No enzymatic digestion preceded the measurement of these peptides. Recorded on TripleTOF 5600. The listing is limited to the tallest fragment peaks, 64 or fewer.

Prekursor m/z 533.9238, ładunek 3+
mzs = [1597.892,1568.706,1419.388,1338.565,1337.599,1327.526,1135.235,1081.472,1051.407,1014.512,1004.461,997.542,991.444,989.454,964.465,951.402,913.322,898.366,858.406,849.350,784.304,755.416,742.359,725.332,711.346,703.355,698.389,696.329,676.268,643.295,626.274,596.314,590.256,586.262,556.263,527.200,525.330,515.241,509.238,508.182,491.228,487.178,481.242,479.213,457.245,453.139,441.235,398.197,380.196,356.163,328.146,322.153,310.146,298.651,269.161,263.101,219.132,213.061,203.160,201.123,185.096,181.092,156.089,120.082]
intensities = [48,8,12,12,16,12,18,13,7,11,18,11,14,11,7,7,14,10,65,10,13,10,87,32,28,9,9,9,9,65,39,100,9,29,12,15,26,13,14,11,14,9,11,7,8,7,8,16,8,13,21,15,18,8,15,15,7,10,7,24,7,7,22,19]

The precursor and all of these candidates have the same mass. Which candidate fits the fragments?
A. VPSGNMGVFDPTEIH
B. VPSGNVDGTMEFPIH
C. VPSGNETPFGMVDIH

Option A.

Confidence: secure
Identified fragments: [(120.082, "immonium F"), (185.096, "internal PS"), (263.101, "internal FD"), (269.161, "y2"), (298.651, "y5++"), (356.163, "y6++"), (380.196, "y3-H2O"), (398.197, "y3"), (441.235, "internal PTEI"), (481.242, "y4-H2O"), (586.262, "b6"), (596.314, "y5"), (626.274, "b7-NH3"), (643.295, "b7"), (711.346, "y6"), (725.332, "b8-NH3"), (742.359, "b8"), (858.406, "y7"), (1004.461, "b10"), (1014.512, "y9")]